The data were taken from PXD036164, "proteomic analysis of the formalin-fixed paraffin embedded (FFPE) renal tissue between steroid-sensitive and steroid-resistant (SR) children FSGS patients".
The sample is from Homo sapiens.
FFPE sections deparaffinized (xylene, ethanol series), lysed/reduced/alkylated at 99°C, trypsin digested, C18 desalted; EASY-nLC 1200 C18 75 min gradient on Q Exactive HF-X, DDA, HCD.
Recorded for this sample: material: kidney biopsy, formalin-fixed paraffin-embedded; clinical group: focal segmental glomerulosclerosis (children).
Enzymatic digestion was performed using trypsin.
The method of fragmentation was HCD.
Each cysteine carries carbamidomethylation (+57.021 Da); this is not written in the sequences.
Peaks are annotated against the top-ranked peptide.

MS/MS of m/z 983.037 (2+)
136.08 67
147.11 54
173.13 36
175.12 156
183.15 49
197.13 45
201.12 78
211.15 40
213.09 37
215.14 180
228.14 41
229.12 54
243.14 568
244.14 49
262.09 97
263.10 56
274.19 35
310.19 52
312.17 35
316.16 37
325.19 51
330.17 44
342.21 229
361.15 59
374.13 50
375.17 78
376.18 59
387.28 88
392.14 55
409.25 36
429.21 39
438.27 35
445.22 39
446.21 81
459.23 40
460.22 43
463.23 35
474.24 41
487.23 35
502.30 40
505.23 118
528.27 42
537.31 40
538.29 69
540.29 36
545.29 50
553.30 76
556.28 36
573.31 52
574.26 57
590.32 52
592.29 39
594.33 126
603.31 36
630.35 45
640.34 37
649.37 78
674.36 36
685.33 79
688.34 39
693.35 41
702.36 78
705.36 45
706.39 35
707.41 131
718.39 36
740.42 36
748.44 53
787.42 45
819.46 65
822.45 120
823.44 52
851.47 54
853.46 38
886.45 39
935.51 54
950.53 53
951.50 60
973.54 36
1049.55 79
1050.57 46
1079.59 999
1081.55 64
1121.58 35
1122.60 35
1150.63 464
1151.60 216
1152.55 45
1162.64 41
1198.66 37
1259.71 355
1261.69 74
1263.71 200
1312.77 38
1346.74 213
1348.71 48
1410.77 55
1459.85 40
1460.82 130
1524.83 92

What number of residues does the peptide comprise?
17 amino acid residues.

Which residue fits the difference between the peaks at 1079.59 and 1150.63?
Measured gap 71.04 versus residue mass 71.04: a match to alanine (A).

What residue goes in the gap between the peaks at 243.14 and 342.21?
The peaks are 99.07 apart, matching valine (V) with residue mass 99.07.

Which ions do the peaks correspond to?
175.12 (y1 +R) | 274.19 (y2 +V) | 387.28 (y3 +I) | 502.30 (y4 +D) | 649.37 (y5 +F) | 748.44 (y6 +V) | 819.46 (y7 +A) | 1079.59 (y9 +PY) | 540.29 (y9^2) | 1150.63 (y10 +A) | 1263.71 (y11 +L) | 1410.77 (y12 +M[+15.9949]) | 243.14 (b2 +IE) | 342.21 (b3 +V) | 702.36 (b6 +VNM[+15.9949]) | 853.46 (y15-NH3^2) | 537.31 (b5-H2O) | 538.29 (b5-NH3) | 685.33 (b6-NH3) | 215.14 (a2) | 674.36 (a6) | 201.12 (int EV-CO) | 229.12 (int EV) | 262.09 (int NM[+15.9949]) | 446.21 (int NM[+15.9949]LA) | 474.24 (int VNM[+15.9949]L) | 136.08 (imm Y)

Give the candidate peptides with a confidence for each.
IEVVNM[+15.9949]LAPYAVFDIVR
Certainty: very high, 99%

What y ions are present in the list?
y1, y2, y3, y4, y5, y6, y7, y9, y10, y11 and y12.

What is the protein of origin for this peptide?
Erlin-1 (ERLIN1, O75477), residues 91 to 107.

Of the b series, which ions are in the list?
b2, b3 and b6.